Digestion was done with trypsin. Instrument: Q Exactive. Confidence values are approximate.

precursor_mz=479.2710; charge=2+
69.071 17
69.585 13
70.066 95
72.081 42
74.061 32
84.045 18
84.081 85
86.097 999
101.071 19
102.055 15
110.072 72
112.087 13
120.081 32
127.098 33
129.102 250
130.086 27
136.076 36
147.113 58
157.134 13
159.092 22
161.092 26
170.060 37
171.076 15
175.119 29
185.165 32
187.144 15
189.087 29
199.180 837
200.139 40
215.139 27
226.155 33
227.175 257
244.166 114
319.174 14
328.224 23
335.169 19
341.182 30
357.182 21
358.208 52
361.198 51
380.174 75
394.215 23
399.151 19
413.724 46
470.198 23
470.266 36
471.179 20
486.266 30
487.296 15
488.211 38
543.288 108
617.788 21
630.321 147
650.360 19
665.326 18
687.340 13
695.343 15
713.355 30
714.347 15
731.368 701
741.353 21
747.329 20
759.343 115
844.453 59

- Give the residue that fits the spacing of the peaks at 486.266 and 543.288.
  Subtraction gives 57.022, which matches the residue mass of glycine (G) (57.021).

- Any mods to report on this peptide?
  The answer is no.

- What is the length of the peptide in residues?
  Peptide length = 10 residues.

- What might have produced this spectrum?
  1. IITSGGANPK [99%]

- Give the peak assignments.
  70.066: imm. P | 74.061: imm. T | 84.081: imm. K-NH3 | 86.097: imm. L/I | 129.102: y1-H2O | 130.086: y1-NH3 | 147.113: y1 | 161.092: TS-CO internal | 171.076: TS-H2O internal | 187.144: IT-CO internal | 189.087: TS internal | 199.180: a2 | 215.139: IT internal | 226.155: y2-H2O | 227.175: b2 | 244.166: y2 | 328.224: b3 | 341.182: y3-NH3 | 357.182: y8-H2O++ | 358.208: y3 | 413.724: y9-H2O++ | 470.266: prec-H2O++ | 486.266: y5 | 543.288: y6 | 630.321: y7 | 713.355: y8-H2O | 714.347: y8-NH3 | 731.368: y8 | 844.453: y9

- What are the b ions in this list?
  b2 and b3.